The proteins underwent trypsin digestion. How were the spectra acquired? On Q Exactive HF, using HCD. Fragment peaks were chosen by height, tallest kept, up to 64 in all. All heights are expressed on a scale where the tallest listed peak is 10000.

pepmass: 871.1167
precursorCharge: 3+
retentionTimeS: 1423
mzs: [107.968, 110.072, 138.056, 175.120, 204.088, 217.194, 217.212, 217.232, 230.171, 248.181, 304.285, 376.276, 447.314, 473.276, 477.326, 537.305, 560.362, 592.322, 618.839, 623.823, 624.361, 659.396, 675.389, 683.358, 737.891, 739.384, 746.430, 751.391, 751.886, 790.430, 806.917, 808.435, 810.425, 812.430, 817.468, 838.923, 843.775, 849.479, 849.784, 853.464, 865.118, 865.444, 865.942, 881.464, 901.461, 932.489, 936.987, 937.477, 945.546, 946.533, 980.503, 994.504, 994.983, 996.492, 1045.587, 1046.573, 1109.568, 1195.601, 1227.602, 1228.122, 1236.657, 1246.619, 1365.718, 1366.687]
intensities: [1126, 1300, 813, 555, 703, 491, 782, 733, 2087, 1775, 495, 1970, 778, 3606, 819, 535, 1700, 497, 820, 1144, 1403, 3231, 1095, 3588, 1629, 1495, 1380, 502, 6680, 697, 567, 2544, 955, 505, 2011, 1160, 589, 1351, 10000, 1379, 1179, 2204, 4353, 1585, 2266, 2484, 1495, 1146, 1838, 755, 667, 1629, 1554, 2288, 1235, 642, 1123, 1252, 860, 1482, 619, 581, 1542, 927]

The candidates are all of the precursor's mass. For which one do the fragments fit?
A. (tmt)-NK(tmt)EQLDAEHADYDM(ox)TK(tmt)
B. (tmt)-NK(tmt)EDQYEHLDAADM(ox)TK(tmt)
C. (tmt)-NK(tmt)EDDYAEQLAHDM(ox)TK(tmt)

B
b and y ions that find a matching peak: 6 for A, 23 for B and 8 for C.

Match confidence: 98%
Annotation: 849.784 precursor-CH4SO 3+ | 751.886 b8 2+ | 865.942 b10 2+ | 473.276 b4 2+ | 683.358 b7 2+ | 808.435 b9 2+ | 932.489 y7-CH4SO | 996.492 y7 | 901.461 b11 2+ | 865.444 precursor-NH3 3+ | 230.171 intact tag | 817.468 y6-CH4SO | 376.276 y1 | 945.546 b4 | 560.362 y3-CH4SO | 994.504 b13 2+ | 881.464 y6 | 1365.718 b7 | 739.384 y4 | 936.987 b12 2+ | 624.361 y3 | 746.430 y5-CH4SO | 110.072 imm. H | 865.118 precursor-H2O 3+ | 623.823 y9 2+ | 1109.568 y8 | 675.389 y4-CH4SO | 810.425 y5 | 618.839 b6 2+ | 477.326 y2 | 1236.657 b6 | 1246.619 y9 | 537.305 b5 2+